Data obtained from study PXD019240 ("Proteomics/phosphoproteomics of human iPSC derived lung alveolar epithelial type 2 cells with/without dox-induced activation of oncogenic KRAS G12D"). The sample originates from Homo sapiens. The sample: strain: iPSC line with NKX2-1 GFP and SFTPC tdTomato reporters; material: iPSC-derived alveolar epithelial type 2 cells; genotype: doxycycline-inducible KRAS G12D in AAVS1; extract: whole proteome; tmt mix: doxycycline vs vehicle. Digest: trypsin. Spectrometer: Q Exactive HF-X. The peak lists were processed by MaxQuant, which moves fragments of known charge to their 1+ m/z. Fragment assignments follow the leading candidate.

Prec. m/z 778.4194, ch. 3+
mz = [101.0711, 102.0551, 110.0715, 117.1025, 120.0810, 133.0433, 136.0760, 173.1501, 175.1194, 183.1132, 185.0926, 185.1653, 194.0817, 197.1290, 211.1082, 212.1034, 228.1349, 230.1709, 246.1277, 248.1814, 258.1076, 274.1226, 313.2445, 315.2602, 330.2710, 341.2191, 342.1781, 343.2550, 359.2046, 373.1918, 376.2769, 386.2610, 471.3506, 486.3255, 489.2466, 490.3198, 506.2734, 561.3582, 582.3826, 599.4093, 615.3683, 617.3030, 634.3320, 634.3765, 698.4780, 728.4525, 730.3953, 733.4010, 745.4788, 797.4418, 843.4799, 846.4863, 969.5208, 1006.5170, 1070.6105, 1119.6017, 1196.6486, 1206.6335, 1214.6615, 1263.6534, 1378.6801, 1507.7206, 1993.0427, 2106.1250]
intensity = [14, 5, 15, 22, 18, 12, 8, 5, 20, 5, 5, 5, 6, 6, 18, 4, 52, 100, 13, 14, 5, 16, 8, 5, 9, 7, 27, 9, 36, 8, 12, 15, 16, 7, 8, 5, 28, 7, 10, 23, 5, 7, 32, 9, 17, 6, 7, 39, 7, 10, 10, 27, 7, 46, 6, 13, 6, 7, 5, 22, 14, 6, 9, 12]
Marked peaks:
101.0711  imm Q
102.0551  imm E
120.0810  imm F
133.0433  imm C(cam)
175.1194  y1
185.0926  internal PS
211.1082  b2-NH3
228.1349  b2
230.1709  whole tag
246.1277  internal LC[Carbamidomethyl]-CO
258.1076  internal QE
274.1226  internal LC[Carbamidomethyl]
341.2191  b3
342.1781  y3-NH3
359.2046  y3
373.1918  internal C[Carbamidomethyl]LV
471.3506  internal LK[TMT6plex]
486.3255  internal K[TMT6plex]Q
489.2466  y4-NH3
506.2734  y4
599.4093  internal QLK[TMT6plex]
615.3683  internal K[TMT6plex]QE
617.3030  y5-NH3
634.3320  y5
698.4780  b4
728.4525  internal LK[TMT6plex]QE
730.3953  internal K[TMT6plex]QED
733.4010  y6
846.4863  y7
1006.5170  y8
1070.6105  b7
1119.6017  y9
1196.6486  b9-H2O
1206.6335  y10
1214.6615  b9
1263.6534  y11
1378.6801  y12
1507.7206  y13
1993.0427  y15
2106.1250  y16
First choice: VQLK[TMT6plex]QEDGSLC[Carbamidomethyl]LVQFPSR
Assignment confidence: very high
PTMs: a TMT 6/10/11-plex tag on K4 and carbamidomethylation on C11
Calculated mass: 2332.2412 Da
Bonds covered: 15 of 17
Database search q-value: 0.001
Protein: Signal recognition particle 19 kDa protein (SRP19, P09132)
Residues: 84-101
Organism: Homo sapiens
Residues the ladder does not order: V1-Q2, P16-S17